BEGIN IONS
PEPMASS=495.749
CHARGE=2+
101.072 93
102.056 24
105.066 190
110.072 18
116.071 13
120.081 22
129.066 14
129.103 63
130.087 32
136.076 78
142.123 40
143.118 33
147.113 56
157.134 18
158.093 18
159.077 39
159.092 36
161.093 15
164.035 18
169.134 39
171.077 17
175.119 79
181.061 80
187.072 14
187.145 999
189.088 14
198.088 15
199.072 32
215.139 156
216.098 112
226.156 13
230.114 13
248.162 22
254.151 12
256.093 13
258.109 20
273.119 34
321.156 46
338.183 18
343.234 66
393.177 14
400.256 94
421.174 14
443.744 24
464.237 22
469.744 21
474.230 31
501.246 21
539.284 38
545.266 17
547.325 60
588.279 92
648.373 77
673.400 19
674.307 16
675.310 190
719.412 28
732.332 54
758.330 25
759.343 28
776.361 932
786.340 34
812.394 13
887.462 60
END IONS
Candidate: TITSSYYR
Assignment confidence: 0.75
Alternatives: TLTSSYYR 0.25
Mass alone cannot separate the I and L versions.
Neutral mass: 989.483 Da
What each peak is under the best match:
y(1) 175.12
y(2) 338.18
y(3) 501.25
y(4) 588.28
y(5) 675.31
y(6) 776.36
b(2) 215.14
y(1)-NH3 158.09
y(2)-NH3 321.16
a(2) 187.15
int TS-CO 161.09
int TS-H2O 171.08
int TS 189.09
immonium Y 136.08

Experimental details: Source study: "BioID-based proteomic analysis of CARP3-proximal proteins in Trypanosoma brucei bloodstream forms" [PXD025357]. The biological source of the sample is Trypanosoma brucei. Recorded for this sample: material: cells; time: bloodstream form. Digestion: trypsin. Instrument = Q Exactive. These are deconvoluted peaks, so an ion of higher charge, the precursor included, can appear at its 1+ m/z.